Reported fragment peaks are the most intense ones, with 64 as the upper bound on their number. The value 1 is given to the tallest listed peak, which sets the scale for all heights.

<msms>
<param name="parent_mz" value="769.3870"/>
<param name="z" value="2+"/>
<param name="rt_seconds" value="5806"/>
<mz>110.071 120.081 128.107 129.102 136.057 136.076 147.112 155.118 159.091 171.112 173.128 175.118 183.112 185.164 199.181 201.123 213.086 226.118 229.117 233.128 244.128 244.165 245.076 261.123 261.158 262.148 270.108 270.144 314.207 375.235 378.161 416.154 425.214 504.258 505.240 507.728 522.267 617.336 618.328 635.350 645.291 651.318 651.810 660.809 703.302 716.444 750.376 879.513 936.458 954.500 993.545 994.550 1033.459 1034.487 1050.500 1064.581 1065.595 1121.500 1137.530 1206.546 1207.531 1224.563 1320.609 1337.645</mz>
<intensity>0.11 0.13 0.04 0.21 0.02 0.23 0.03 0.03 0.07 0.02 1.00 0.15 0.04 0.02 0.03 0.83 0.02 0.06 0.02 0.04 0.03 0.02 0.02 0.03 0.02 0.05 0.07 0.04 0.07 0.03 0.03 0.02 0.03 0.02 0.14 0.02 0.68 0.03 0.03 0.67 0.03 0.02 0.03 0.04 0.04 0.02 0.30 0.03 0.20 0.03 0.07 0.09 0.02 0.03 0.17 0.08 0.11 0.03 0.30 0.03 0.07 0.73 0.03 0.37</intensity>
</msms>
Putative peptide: TVISSNWDLPYSR
Reliability: 0.99
Chemical formula: C69H104N18O22
Intensity explained: 79%
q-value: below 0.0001
Peak assignments: 175.118 y1; 262.148 y2; 425.214 y3; 522.267 y4; 635.350 y5; 750.376 y6; 936.458 y7; 1050.500 y8; 1137.530 y9; 1224.563 y10; 1337.645 y11; 201.123 b2; 314.207 b3; 504.258 y4-H2O; 505.240 y4-NH3; 617.336 y5-H2O; 618.328 y5-NH3; 1206.546 y10-H2O; 1207.531 y10-NH3; 1320.609 y11-NH3; 660.809 y11-NH3++; 183.112 b2-H2O; 173.128 a2; 229.117 DL internal; 233.128 PY-CO internal; 261.123 PY internal; 416.154 NWD internal; 136.076 imm(Y); 159.091 imm(W)

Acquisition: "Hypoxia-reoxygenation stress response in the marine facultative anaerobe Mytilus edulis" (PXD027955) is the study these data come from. Material from Mytilus edulis was analysed. Sample conditions: material: digestive gland mitochondria; extract: phosphoprotein enrichment; treatment: hypoxia-reoxygenation (10 min anoxia, 15 min reoxygenation). The peptides come from proteins digested with trypsin. Instrument of acquisition: Q Exactive.